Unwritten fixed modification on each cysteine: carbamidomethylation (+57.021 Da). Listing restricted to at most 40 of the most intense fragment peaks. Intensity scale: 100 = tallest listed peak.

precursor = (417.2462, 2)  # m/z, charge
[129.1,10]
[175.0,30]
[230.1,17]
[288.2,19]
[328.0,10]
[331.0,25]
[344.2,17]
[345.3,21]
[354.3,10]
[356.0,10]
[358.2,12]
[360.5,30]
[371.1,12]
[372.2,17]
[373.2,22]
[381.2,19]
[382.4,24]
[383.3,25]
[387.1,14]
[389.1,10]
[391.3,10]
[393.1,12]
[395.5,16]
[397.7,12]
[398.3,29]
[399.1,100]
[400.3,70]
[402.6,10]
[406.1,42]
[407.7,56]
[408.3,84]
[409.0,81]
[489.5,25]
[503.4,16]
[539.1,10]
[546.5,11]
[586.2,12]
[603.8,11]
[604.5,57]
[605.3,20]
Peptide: TKTASGIR
Confidence in the match: almost certain, 98%
PTMs: none
Chemical formula: C34H64N12O12
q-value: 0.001
Observed mass: 832.478 Da
Order taken from the database: T1-K2, A4-S5
Assigned peaks:
| m/z | ion |
|---|---|
| 175.0 | y1 |
| 288.2 | y2 |
| 345.3 | y3 |
| 503.4 | y5 |
| 604.5 | y6 |
| 230.1 | b2 |
| 489.5 | b5 |
| 546.5 | b6 |
| 408.3 | prec-H2O++ |
| 605.3 | y6 isotope |

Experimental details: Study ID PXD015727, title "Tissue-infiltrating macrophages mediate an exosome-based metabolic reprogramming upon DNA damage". The sample analysed here came from Mus musculus. Sample conditions: run type: fraction series; material: bone marrow-derived macrophage conditioned medium; medium: serum-free medium; time: 24 hours culture; extract: SDS-PAGE gel slices, in-gel trypsin digest. Digestion was done with trypsin. MS instrument: LTQ Orbitrap. Fragments were measured at unit resolution, so match them within 0.5 m/z.